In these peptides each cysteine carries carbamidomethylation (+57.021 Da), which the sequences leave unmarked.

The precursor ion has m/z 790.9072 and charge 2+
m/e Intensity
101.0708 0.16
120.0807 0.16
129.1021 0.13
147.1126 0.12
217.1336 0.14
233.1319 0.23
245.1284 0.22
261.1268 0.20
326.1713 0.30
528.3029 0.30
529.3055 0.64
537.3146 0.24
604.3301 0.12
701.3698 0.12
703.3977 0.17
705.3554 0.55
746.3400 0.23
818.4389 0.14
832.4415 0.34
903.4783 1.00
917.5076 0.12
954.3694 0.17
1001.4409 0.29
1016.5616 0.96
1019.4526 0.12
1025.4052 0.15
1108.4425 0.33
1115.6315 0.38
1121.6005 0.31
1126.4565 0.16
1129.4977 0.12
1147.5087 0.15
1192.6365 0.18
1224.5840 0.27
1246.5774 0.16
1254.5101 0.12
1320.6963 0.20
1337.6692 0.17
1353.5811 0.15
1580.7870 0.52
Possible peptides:
  M[+15.9949]LGAAGFVIPEAFNK | 0.99
Modified residues: oxidation on M1
Formula: C73H113N17O20S
Precursor error: -4.4 ppm
Backbone bonds with an ion: 7 of 14
Observed mass: 1579.800 Da
Termini: one end was not made by the enzyme
Residues the ladder does not order: M1-L2, G3-A4, G6-F7, P10-N14
Peaks accounted for: immonium F at 120.0807, y1-H2O at 129.1021, y1 at 147.1126, a2 at 233.1319, b2 at 261.1268, y6 at 705.3554, y7 at 818.4389, y8 at 917.5076, y10 at 1121.6005, y11 at 1192.6365, y13 at 1320.6963

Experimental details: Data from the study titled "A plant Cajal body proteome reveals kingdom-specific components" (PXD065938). The biological source of the sample is Nicotiana benthamiana. Sample conditions: material: leaf nuclear fractions and isolated Cajal bodies; extract: fluorescence-activated sorted nuclei and particles, crosslink reversed; method: label-free, Orbitrap Exploris 480, top20 HCD; pooled peak list. The digest was prepared with trypsin. Fragment m/z values are singly charged equivalents where a charge could be assigned, and as recorded otherwise.